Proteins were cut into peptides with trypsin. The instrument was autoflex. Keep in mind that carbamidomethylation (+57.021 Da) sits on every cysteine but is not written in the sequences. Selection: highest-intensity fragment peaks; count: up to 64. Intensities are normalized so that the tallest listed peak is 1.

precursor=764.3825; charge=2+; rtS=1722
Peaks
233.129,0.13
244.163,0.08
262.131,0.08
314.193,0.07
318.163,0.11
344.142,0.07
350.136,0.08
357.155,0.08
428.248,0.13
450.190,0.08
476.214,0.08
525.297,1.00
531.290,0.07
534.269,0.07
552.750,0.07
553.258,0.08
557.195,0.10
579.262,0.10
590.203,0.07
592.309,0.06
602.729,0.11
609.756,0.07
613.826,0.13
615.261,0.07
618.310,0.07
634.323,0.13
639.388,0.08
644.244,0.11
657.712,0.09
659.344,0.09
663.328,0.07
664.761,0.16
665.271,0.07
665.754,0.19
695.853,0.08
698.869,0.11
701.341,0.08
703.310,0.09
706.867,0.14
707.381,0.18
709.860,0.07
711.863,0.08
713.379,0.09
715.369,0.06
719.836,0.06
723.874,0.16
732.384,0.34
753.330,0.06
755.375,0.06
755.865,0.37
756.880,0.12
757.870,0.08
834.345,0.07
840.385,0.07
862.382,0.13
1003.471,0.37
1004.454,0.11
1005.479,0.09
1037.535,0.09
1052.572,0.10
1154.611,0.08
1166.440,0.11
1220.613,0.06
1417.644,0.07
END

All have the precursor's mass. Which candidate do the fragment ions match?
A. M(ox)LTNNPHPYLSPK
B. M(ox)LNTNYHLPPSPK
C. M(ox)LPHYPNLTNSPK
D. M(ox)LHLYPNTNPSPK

B
Matching the b and y ions to the spectrum gives 4 for A, 8 for B, 2 for C and 3 for D.

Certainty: 98%
Labelled peaks: {"a2": 233.129, "y2": 244.163, "b3-H2O": 357.155, "y4": 428.248, "b4": 476.214, "y5": 525.297, "y11 2+": 634.323, "parent-CH4SO 2+": 732.384, "b6": 753.330, "parent-H2O 2+": 755.375, "parent-NH3 2+": 755.865, "b8": 1003.471, "y9": 1052.572}